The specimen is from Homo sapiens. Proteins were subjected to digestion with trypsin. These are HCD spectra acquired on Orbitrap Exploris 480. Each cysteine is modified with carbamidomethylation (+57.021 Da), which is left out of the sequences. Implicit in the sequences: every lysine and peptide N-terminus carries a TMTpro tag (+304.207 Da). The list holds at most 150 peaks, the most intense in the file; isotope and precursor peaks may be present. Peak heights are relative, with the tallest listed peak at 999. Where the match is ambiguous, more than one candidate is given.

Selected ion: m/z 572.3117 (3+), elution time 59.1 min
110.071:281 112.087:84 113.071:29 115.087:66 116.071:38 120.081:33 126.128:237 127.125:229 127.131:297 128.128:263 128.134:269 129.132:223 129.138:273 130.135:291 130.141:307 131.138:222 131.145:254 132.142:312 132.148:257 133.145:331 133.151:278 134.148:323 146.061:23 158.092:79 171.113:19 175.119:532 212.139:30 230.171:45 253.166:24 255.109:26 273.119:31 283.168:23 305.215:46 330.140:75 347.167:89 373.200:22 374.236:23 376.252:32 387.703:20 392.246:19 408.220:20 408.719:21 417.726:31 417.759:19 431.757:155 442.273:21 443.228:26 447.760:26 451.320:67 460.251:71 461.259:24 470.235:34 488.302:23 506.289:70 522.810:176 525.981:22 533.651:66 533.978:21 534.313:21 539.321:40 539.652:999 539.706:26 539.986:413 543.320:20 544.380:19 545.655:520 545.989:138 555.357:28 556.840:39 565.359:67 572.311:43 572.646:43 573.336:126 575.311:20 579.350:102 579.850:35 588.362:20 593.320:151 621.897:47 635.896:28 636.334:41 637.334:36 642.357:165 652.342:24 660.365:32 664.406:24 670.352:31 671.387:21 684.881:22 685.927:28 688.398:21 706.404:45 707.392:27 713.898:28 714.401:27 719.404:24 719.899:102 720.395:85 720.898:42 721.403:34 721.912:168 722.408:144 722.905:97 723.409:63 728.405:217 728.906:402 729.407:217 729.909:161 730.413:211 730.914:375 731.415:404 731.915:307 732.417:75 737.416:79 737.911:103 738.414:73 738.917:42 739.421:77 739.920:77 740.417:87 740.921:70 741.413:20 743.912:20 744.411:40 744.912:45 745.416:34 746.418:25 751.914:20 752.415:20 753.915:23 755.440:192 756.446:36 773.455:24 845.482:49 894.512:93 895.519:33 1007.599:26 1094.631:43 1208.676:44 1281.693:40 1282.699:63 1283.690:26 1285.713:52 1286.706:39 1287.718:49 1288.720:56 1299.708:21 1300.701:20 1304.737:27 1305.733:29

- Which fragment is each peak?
  175.119 is y1 +R; 347.167 is y3 +GD; 460.251 is y4 +I; 392.246 is b1 +S; 506.289 is b2 +N; 593.320 is b3 +S; 706.404 is b4 +L; 431.757 is b5 2+ +R; 488.302 is b6 2+ +L; 684.881 is b9 2+ +S[Phospho]LI; 158.092 is y1-NH3; 273.119 is y2-NH3; 330.140 is y3-NH3; 443.228 is y4-NH3; 642.357 is y6-H3PO4; 755.440 is y7-H3PO4; 575.311 is b3-H2O; 688.398 is b4-H2O; 845.482 is b5-NH3; 522.810 is b7-H3PO4 2+; 579.350 is b8-H3PO4 2+; 635.896 is b9-H3PO4 2+; 664.406 is b10-H3PO4 2+; 721.912 is b11-H3PO4 2+; 539.652 is prec-H3PO4 3+; 572.311 is prec 3+; 171.113 is internal IG; 112.087 is imm. R-NH3; 305.215 is tag ion; 126.128 is reporter ion; 127.125 is reporter ion; 127.131 is reporter ion; 128.128 is reporter ion; 128.134 is reporter ion; 129.132 is reporter ion; 129.138 is reporter ion; 130.135 is reporter ion; 130.141 is reporter ion; 131.138 is reporter ion; 131.145 is reporter ion; 132.142 is reporter ion; 132.148 is reporter ion; 133.145 is reporter ion; 133.151 is reporter ion; 134.148 is reporter ion; 461.259 is y4 13C; 539.986 is prec-H3PO4 3+ 13C; 572.646 is prec 3+ 13C; 579.850 is b8-H3PO4 2+ 13C; 722.408 is b11-H3PO4 2+ 13C; 722.905 is b11-H3PO4 2+ 13C2; 723.409 is b11-H3PO4 2+ 13C3; 756.446 is y7-H3PO4 13C

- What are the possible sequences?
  {"SNSLRLS[Phospho]LIGDR": "99%"}

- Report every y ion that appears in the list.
  y1, y3 and y4.